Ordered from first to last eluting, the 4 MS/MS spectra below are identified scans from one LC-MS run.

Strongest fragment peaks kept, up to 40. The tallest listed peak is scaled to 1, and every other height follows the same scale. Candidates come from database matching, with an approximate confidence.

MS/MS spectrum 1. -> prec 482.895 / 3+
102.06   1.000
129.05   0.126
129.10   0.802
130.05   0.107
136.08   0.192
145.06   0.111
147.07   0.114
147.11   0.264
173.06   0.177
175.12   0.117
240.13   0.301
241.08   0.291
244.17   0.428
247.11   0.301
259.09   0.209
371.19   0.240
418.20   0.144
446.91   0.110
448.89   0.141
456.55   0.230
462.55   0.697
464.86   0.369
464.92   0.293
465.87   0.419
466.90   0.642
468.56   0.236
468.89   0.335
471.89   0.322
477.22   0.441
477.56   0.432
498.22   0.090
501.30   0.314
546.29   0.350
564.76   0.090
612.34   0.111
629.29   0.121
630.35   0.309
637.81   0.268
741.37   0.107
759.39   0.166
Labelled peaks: immonium E (102.06) | y(1)-H2O (129.10) | precursor-NH3 3+ (477.22) | y(2) (244.17) | y(4) (501.30) | y(5) (630.35) | y(10) 2+ (637.81) | y(1) (147.11) | y(6)-H2O 2+ (371.19) | b(1) (173.06) | y(6) (759.39) | y(10)-NH3 2+ (629.29) | y(5)-H2O (612.34) | a(1) (145.06) | y(6)-H2O (741.37) | y(9)-H2O 2+ (564.76)
Hits:
  [Carbamyl]-EKEEEEEEKPK | 0.99
Residues whose order the peaks leave open: K2-E5, E8-K9

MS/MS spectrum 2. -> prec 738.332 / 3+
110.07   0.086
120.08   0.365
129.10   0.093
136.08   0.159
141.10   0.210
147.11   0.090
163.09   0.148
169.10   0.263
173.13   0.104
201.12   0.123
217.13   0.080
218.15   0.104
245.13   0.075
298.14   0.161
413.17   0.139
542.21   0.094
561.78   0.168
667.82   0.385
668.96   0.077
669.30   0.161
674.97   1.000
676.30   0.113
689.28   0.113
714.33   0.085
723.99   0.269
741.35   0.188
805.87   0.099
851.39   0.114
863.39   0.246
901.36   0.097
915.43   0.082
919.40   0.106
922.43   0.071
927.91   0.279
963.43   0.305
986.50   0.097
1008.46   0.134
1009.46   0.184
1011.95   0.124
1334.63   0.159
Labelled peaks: y(18) 3+ (674.97) | y(12) 2+ (667.82) | immonium F (120.08) | y(17) 2+ (963.43) | y(16) 2+ (927.91) | internal PA (169.10) | y(15) 2+ (863.39) | internal PA-CO (141.10) | y(13) 2+ (741.35) | y(9) (1009.46) | y(10) 2+ (561.78) | internal PAE (298.14) | y(12) (1334.63) | a(1) (163.09) | internal PAED (413.17) | y(18) 2+ (1011.95) | y(2)-NH3 (201.12) | y(7) (851.39) | internal PAEDEF (689.28) | y(16)-NH3 2+ (919.40) | y(2) (218.15) | y(14) 2+ (805.87) | internal PAEDE (542.21) | y(1)-H2O (129.10) | y(1) (147.11) | immonium H (110.07) | y(6) (714.33) | internal FP-CO (217.13) | internal FP (245.13) | y(8) (922.43)
Hits:
  [Carbamyl]-FPAEDEFPDLSAHNNHMAK | 0.99
Residues whose order the peaks leave open: P8-D9, N14-M17

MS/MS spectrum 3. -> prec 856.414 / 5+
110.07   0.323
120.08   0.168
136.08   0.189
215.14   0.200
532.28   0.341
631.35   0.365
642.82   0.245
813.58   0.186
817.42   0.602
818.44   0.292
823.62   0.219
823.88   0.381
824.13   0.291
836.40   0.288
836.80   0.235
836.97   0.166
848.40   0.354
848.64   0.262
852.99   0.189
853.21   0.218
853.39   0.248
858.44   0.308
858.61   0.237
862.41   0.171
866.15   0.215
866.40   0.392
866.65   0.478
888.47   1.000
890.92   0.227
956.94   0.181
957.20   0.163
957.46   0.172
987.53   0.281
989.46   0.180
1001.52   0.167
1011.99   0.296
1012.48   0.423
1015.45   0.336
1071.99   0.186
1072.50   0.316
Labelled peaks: y(8) (888.47) | b(19) 2+ isotope (1012.48) | y(6) (631.35) | y(5) (532.28) | y(18) 2+ (1015.45) | immonium H (110.07) | y(19) 2+ isotope (1072.50) | b(19) 2+ (1011.99) | y(9) (987.53) | y(11) 2+ (642.82) | b(17) 2+ (890.92) | internal LT (215.14) | y(19) 2+ (1071.99) | b(16) 2+ (862.41) | immonium F (120.08)
Hits:
  TPQQGAQTSLHC[Carbamidomethyl]ALTEGLEILSGN[Deamidated]HFSDC[Carbamidomethyl]HVAWVSAQAR | 0.85
  TPQQGAQTSLHC[Carbamidomethyl]ALTEGLEILSGNHFSDC[Carbamidomethyl]HVAWVSAQAR selected as M+1 | 0.05
Residues whose order the peaks leave open: T1-E16, L18-E19, S22-D28, C29-H30, A32-W33, S35-R39

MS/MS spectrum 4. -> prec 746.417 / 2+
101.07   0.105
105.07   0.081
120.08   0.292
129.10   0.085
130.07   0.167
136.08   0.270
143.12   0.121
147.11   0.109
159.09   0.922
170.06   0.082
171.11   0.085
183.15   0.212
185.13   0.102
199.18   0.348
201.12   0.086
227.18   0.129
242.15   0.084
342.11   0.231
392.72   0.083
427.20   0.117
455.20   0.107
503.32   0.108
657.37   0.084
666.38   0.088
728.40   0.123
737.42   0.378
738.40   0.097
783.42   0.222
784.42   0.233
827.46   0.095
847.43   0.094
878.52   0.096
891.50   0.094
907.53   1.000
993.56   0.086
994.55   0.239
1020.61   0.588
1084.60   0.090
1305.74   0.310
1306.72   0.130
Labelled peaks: y(9) (907.53) | immonium W (159.09) | y(10) (1020.61) | y(7) (737.42) | internal IL-CO (199.18) | y(13) (1305.74) | immonium Y (136.08) | b(3)-NH3 (342.11) | internal IL (227.18) | internal GI-CO (143.12) | y(1) (147.11) | y(5) (503.32) | b(4)-NH3 (455.20) | internal LA (185.13) | y(6) (666.38) | y(2)-NH3 (201.12) | y(1)-H2O (129.10) | internal GI (171.11) | internal GLA (242.15)
Hits:
  WN[Deamidated]GILGLAYATLAK | 0.99
Residues whose order the peaks leave open: N2-I4, G6-L7, A10-A13

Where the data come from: The sample was prepared from Homo sapiens. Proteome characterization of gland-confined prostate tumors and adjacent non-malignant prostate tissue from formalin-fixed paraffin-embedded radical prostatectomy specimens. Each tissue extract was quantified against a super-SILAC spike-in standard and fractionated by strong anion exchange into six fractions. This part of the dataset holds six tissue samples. The sample: material: FFPE prostate tissue; extract: whole cell protein extract; method: super-SILAC spike-in, SAX fractionation, Q Exactive. Digestion was done with trypsin. The data were collected using HCD fragmentation.